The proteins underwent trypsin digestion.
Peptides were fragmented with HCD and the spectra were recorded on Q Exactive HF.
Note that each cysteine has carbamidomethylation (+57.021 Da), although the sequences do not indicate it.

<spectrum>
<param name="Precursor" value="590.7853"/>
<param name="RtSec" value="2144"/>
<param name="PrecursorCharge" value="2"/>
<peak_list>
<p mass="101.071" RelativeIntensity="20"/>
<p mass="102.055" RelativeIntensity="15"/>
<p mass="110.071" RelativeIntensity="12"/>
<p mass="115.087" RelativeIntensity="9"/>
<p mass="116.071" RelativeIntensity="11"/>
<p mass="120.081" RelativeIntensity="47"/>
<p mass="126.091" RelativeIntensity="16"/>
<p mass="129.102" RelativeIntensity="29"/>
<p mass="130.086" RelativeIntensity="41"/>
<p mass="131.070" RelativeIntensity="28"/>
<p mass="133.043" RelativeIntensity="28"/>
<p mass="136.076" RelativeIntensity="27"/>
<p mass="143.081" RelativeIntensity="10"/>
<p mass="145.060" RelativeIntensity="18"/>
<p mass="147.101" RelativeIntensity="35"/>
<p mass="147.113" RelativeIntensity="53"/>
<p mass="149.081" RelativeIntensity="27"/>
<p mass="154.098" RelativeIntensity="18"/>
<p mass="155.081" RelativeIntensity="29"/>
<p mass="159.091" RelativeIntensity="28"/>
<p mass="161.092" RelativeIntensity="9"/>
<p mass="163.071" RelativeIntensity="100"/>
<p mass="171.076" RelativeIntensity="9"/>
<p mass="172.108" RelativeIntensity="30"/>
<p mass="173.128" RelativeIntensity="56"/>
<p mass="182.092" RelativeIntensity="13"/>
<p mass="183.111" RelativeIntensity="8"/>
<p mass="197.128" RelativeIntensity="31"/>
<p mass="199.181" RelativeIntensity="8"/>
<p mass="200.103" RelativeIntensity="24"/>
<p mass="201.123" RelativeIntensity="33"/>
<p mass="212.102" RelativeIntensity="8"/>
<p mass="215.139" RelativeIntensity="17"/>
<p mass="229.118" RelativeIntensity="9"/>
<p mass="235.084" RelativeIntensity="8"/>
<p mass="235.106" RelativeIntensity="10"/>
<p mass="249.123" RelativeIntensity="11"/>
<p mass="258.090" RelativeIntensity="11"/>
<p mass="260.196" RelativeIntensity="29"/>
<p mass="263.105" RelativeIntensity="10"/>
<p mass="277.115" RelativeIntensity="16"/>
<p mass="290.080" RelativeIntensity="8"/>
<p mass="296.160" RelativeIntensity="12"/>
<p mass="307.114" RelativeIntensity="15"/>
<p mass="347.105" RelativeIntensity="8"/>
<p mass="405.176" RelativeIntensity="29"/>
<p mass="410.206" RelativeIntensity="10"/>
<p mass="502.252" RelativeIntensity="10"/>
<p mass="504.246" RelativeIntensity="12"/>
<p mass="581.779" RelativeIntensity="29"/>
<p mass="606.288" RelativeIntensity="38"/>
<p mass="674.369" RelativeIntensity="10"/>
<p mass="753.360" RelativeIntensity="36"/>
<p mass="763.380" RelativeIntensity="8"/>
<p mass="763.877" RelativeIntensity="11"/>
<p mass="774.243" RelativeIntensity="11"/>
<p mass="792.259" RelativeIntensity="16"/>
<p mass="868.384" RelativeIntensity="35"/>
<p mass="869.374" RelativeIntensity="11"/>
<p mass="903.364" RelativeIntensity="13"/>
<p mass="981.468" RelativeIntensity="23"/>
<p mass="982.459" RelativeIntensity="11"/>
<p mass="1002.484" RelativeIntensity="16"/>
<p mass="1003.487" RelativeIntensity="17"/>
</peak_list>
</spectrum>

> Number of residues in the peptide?
A total of 10 residues.

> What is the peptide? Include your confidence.
QALDFGCEIK (0.99)

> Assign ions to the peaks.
{"a1": 101.071, "immonium E": 102.055, "immonium F": 120.081, "y1-H2O": 129.102, "y1-NH3": 130.086, "immonium C(cam)": 133.043, "y1": 147.113, "a2": 172.108, "b2-H2O": 182.092, "b2": 200.103, "y2": 260.196, "b3-NH3": 296.160, "b4-H2O": 410.206, "precursor-H2O(2+)": 581.779, "y5": 606.288, "y6": 753.360, "y7": 868.384, "b8-H2O": 903.364, "y8": 981.468}

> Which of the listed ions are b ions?
b2.

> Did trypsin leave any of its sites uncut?
None were missed.

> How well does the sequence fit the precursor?
Since the calculated m/z is 590.7870, the error works out to -2.8 ppm.

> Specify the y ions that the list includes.
y1, y2, y5, y6, y7 and y8.